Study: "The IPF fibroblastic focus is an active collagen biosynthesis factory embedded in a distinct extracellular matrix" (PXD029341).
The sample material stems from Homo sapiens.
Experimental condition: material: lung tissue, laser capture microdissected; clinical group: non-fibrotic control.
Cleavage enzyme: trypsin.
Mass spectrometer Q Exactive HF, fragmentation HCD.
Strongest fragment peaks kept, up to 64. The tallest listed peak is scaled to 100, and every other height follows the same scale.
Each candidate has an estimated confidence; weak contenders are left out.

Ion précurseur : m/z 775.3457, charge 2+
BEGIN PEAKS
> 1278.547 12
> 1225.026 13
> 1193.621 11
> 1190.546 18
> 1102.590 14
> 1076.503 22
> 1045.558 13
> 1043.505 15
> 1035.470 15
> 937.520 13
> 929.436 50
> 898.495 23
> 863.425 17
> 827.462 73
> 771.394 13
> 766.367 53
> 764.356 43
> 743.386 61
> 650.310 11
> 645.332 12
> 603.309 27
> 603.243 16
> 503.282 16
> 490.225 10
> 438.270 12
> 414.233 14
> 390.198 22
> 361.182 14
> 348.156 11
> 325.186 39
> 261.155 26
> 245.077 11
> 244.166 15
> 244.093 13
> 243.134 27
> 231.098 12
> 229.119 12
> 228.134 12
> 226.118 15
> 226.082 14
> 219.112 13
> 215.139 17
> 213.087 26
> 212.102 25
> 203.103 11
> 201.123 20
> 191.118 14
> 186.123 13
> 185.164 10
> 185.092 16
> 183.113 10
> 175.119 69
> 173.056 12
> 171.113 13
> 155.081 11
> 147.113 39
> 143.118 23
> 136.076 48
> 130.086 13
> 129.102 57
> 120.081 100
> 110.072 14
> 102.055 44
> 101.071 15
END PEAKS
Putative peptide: ETENFYYLEGER
Chance of being right: 99%
Elemental formula: C69H96N16O25
Precursor mass error: +2.3 ppm
Share of listed intensity explained: 35%
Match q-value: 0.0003
Protein: Sodium channel protein type 7 subunit alpha (SCN7A, Q01118)
Residues: 291-302
Protein's organism: Homo sapiens
Precursor neutral mass: 1548.677 Da
What each peak is: y1+ at 175.119, y3+ at 361.182, y4+ at 490.225, y5+ at 603.309, y6+ at 766.367, y7+ at 929.436, y8+ at 1076.503, y9+ at 1190.546, b2+ at 231.098, b2-H2O+ at 213.087, b5-H2O+ at 603.243, a1+ at 102.055, a2+ at 203.103, imm(F) at 120.081, imm(Y) at 136.076